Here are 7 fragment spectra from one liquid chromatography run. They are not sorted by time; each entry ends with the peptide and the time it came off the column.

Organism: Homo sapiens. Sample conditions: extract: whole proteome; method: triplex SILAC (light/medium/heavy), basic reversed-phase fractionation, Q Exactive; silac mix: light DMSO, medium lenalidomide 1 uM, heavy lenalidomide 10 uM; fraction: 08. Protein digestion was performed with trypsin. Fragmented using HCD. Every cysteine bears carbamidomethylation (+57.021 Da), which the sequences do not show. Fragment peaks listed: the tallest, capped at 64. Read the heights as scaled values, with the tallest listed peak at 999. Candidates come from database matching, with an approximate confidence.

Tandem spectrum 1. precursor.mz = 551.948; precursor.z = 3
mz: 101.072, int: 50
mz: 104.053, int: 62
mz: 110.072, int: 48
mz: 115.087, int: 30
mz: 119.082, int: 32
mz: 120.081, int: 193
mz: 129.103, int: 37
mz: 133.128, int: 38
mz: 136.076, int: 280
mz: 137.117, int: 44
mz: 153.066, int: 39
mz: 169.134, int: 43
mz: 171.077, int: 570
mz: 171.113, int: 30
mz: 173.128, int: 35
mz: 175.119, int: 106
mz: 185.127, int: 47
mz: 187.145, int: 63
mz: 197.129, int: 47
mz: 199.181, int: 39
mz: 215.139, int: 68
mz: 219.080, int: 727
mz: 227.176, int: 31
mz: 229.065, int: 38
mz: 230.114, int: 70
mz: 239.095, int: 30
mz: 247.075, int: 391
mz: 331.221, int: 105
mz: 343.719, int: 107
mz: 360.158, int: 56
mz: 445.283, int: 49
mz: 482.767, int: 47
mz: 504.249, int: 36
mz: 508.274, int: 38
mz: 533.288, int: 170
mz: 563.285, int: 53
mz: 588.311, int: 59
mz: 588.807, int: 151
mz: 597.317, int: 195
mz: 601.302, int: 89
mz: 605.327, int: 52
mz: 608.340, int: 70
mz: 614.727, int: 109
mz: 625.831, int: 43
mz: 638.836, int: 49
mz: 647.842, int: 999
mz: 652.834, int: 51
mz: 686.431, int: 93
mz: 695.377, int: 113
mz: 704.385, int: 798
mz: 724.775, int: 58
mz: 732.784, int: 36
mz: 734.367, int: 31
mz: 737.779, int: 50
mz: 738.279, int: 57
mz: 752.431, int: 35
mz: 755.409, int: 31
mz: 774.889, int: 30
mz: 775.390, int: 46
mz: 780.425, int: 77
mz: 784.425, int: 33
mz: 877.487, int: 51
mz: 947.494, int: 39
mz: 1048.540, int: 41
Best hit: DMLTQTYDLIERR
Confidence in the match: 99%
Not ruled out: none
Fragment matches: y10++ 647.84; y11++ 704.39; a2 219.08; b2 247.08; imm(Y) 136.08; y9++ 597.32; y8++ 533.29; y9-NH3++ 588.81; y11-H2O++ 695.38; y5++ 343.72; y1 175.12; y2 331.22; y5 686.43; internal-TQ 230.11; internal-LT 215.14; internal-LT-CO 187.15; imm(M) 104.05; y9-H2O++ 588.31; b3 360.16; imm(Q) 101.07; y10-H2O++ 638.84; y7++ 482.77; internal-LT-H2O 197.13; y8-NH3 1048.54; internal-LI-CO 199.18; y7-NH3 947.49; b2-H2O 229.07; y6-NH3 784.43; internal-LI 227.18
Elution time: 77.1 minutes

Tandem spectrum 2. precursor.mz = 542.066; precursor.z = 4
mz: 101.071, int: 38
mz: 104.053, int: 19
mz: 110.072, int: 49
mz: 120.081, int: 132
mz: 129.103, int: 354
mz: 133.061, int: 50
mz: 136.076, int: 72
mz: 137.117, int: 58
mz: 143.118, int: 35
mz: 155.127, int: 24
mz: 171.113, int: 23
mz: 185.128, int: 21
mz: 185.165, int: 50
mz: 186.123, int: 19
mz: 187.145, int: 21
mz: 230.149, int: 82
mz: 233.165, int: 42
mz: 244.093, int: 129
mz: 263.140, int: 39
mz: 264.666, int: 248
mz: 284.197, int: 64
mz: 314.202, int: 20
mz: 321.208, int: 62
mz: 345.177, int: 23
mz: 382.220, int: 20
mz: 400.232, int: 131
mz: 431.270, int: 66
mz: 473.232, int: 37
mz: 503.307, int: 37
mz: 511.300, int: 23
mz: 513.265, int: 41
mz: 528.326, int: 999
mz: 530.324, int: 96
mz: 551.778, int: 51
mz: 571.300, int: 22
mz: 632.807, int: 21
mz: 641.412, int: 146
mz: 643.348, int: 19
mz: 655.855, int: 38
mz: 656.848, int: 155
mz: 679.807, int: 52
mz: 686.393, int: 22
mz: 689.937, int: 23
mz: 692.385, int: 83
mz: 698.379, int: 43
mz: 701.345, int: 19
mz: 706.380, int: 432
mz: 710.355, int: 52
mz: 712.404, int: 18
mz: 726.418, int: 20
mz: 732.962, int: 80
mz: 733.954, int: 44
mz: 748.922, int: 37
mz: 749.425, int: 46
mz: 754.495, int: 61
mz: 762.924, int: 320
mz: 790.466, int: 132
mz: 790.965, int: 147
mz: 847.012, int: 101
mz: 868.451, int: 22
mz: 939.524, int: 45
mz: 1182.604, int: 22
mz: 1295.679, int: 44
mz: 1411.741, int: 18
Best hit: TKDQLDSTGRPLVILPQRK
Confidence in the match: 99%
Not ruled out: none
Fragment matches: y4 528.33; b13++ 706.38; y1-H2O 129.10; b14++ 762.92; y4++ 264.67; b12++ 656.85; y14++ M+1 790.97; y5 641.41; y14++ 790.47; internal-DQ 244.09; y15++ 847.01; b2 230.15; y13++ 732.96; y3 431.27; y5++ 321.21; y6 754.50; b10++ 551.78; b12-NH3 1295.68; imm(Q) 101.07; b4 473.23; b3 345.18; y4-NH3 511.30; internal-PQR 382.22; b6 701.35; b13 1411.74
Elution time: 42.9 minutes

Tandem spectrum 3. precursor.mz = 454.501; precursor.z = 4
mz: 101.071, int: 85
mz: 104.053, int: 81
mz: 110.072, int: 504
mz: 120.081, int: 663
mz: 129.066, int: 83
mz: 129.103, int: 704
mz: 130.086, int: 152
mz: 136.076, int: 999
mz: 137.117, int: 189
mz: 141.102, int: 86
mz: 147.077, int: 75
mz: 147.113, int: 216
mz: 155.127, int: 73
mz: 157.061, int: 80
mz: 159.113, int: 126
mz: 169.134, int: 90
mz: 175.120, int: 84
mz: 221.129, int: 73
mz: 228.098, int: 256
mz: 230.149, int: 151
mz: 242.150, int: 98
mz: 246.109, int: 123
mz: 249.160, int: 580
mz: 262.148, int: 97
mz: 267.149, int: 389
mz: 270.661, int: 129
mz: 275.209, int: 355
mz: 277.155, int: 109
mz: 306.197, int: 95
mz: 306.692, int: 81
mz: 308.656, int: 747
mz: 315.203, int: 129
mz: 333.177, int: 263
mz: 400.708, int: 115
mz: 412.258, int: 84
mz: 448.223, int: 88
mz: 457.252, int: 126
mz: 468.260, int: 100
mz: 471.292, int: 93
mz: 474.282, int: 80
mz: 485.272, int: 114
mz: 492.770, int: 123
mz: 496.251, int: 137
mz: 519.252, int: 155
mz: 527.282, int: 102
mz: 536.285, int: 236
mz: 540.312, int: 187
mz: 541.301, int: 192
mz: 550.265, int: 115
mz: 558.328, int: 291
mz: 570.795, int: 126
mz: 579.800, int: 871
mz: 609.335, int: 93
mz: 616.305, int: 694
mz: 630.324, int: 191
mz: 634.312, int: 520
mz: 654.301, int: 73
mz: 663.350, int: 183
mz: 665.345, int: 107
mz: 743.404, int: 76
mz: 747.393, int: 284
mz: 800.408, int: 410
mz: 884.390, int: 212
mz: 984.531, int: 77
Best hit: TKLQSVSSAIHLCDKK
Confidence in the match: 99%
Not ruled out: none
Fragment matches: y10++ 579.80; y1-H2O 129.10; imm(H) 110.07; y6 800.41; y2 275.21; b5 558.33; internal-SSA-H2O 228.10; y9++ 536.29; y1 147.11; b5-NH3 541.30; b5-H2O 540.31; y5 663.35; y1-NH3 130.09; b2 230.15; b5-H2O++ 270.66; y10-H2O++ 570.80; y7++ 457.25; internal-SSA 246.11; y8++ 492.77; y6++ 400.71; y4 550.27; y9-H2O++ 527.28; b4 471.29; imm(Q) 101.07; y8 984.53
Elution time: 35.0 minutes

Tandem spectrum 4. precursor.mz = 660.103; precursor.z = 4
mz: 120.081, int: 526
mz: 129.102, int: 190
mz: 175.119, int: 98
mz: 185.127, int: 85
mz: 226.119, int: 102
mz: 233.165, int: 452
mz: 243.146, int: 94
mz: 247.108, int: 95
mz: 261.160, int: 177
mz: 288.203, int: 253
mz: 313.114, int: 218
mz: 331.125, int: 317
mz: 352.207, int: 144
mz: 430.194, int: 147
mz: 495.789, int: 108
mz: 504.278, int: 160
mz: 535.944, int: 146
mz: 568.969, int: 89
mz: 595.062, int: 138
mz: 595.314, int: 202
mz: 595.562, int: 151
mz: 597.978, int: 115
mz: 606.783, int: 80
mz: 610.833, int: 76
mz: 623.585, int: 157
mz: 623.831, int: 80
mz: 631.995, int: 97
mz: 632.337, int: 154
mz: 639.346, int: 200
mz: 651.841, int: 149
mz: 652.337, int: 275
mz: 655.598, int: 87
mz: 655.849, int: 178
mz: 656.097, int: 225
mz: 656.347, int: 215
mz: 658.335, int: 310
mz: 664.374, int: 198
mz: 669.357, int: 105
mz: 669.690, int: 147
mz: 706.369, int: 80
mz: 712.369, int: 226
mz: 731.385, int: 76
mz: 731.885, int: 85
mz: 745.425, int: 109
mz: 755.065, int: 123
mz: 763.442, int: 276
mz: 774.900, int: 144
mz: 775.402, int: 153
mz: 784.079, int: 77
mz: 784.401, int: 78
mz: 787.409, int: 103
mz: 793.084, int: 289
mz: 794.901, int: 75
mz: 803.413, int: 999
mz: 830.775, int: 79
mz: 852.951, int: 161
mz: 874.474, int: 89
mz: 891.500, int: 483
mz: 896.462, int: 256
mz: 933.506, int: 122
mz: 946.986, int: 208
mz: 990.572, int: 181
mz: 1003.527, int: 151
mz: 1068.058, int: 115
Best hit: FLNKEITSVGSSKREEEAKSELR
Confidence in the match: 99%
Not ruled out: none
Fragment matches: y14++ 803.41; imm(F) 120.08; a2 233.17; y21+++ 793.08; y16++ 896.46; y2 288.20; y19+++ 712.37; precursor-NH3++++ M+1 656.10; precursor-NH3++++ M+2 656.35; y17++ 946.99; y21++++ M+1 595.31; precursor-NH3++++ 655.85; b2 261.16; y15++ 852.95; y4 504.28; b5 632.34; y13++ M+1 775.40; y21++++ M+2 595.56; y14+++ 535.94; y13++ 774.90; y6++ 352.21; y21++++ 595.06; y20+++ 755.07; b8 933.51; y19++ 1068.06; y16+++ 597.98; b6 745.43; y1 175.12; b2-H2O 243.15; y15+++ 568.97; precursor-H2O++++ 655.60; y12++ M+1 731.89; y10++ 623.83; y22+++ 830.78; y12++ 731.39; y14-NH3++ 794.90
Elution time: 35.8 minutes

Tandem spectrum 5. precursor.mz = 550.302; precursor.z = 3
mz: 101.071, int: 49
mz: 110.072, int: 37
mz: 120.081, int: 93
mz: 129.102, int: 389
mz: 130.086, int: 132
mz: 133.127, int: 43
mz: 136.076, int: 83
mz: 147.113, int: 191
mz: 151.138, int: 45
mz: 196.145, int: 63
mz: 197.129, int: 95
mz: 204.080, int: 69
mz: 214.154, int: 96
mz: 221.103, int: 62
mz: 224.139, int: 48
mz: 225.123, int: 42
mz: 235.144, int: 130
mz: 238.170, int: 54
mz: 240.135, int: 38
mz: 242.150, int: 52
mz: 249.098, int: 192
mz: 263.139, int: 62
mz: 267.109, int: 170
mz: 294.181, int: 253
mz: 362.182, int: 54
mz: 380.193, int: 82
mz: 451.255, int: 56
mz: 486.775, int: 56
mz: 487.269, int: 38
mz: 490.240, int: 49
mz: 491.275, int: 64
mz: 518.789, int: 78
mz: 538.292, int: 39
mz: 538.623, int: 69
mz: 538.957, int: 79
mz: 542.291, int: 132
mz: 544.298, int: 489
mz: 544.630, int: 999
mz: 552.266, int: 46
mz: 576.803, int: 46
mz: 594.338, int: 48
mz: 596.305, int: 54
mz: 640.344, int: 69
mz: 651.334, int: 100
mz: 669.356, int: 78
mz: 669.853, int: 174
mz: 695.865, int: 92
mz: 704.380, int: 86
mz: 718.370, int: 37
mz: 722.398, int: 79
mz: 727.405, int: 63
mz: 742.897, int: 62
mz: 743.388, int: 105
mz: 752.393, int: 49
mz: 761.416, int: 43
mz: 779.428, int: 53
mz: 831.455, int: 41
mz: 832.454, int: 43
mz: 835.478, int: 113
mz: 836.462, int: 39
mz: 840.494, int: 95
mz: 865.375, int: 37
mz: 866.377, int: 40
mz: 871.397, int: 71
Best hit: QLQKDKEKVEEFK
Confidence in the match: 99%
Not ruled out: none
Fragment matches: precursor-NH3+++ 544.63; precursor-H2O+++ 544.30; y1-H2O 129.10; y2 294.18; y1 147.11; b11-NH3++ 669.85; y1-NH3 130.09; b12-NH3++ 743.39; y5 651.33; a2 214.15; imm(F) 120.08; y11-NH3++ 695.87; y11++ 704.38; b11-H2O++ 669.36; y8++ 518.79; y10++ 640.34; b8-NH3++ 491.28; b12-H2O++ 742.90; b5-NH3 596.31; y6 779.43; b2 242.15; a1 101.07; b2-H2O 224.14; y4 552.27; y6-H2O 761.42; b2-NH3 225.12
Elution time: 18.2 minutes

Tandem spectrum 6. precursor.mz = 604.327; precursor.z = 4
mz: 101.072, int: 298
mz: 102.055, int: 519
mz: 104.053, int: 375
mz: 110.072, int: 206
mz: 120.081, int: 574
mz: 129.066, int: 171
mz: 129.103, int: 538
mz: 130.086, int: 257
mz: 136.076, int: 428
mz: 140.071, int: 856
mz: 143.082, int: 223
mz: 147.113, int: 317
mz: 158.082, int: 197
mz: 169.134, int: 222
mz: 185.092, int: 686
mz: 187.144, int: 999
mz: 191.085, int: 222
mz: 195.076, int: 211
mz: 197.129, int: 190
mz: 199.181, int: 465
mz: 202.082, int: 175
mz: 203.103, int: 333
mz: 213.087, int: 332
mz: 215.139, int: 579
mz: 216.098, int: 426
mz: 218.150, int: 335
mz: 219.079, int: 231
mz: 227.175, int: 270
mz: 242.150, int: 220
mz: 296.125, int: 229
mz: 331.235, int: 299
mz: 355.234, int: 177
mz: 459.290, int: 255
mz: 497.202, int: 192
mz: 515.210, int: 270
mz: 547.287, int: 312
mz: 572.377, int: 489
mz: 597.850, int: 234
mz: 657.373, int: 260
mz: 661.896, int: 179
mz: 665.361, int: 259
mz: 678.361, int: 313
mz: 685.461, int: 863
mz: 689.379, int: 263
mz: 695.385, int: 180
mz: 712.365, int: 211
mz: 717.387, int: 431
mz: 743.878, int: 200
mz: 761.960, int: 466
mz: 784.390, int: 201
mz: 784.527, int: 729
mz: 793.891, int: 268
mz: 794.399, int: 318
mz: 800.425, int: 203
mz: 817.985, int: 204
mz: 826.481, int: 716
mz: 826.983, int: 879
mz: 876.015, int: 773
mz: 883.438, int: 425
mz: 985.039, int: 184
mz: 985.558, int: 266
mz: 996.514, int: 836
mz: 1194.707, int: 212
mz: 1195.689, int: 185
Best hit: ETTNSMVESIKHCIVLLQIAK
Confidence in the match: 99%
Not ruled out: none
Fragment matches: y14++ M+1 826.98; y6 685.46; y15++ 876.02; y7 784.53; y14++ 826.48; y1-H2O 129.10; a1 102.06; y5 572.38; y13++ 761.96; imm(M) 104.05; y2 218.15; a2 203.10; b2-H2O 213.09; y1 147.11; y3 331.24; imm(Q) 101.07; b5-H2O 515.21; y1-NH3 130.09; y4 459.29; y10++ 597.85; y10 1194.71; imm(H) 110.07; y17++ 985.04; y11++ 661.90; internal-LLQ 355.23
Elution time: 83.5 minutes

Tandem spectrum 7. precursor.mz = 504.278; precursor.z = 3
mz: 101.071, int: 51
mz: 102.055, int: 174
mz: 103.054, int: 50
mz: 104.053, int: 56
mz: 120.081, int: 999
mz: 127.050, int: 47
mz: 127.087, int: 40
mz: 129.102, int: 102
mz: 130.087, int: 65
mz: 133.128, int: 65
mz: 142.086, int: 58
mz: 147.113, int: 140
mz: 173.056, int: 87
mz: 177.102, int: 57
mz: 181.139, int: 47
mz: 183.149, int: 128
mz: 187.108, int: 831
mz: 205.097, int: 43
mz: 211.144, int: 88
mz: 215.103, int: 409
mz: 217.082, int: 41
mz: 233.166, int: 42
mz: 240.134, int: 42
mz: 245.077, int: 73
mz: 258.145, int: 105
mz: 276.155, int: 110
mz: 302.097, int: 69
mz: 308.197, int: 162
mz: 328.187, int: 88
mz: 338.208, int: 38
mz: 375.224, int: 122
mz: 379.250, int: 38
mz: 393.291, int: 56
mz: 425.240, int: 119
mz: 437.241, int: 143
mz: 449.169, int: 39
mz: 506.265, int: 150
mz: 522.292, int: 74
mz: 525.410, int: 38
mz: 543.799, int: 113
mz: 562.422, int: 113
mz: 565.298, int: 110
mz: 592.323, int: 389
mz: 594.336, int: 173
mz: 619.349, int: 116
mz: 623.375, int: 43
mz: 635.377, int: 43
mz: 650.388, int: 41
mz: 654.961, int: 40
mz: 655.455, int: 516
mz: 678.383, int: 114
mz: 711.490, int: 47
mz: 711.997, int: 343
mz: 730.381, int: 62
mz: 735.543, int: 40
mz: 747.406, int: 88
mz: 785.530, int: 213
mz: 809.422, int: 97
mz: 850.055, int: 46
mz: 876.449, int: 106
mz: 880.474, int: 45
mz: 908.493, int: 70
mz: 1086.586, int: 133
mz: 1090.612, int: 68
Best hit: DVIPPLEQLMVEK
Confidence in the match: 99%
Not ruled out: none
Fragment matches: a2 187.11; b2 215.10; y10++ 592.32; imm(E) 102.06; internal-IPP 308.20; y4 506.27; internal-PPLE 437.24; y1 147.11; y9 1086.59; internal-IP-CO 183.15; y3 375.22; b4 425.24; y5 619.35; internal-PPLEQL 678.38; y9++ 543.80; y2 276.16; internal-PPLEQ 565.30; y7 876.45; y2-H2O 258.15; y1-H2O 129.10; b3 328.19; y6 747.41; internal-IP 211.14; b5 522.29; y1-NH3 130.09; y6-NH3 730.38; imm(M) 104.05; imm(Q) 101.07; b6 635.38
Elution time: 89.5 minutes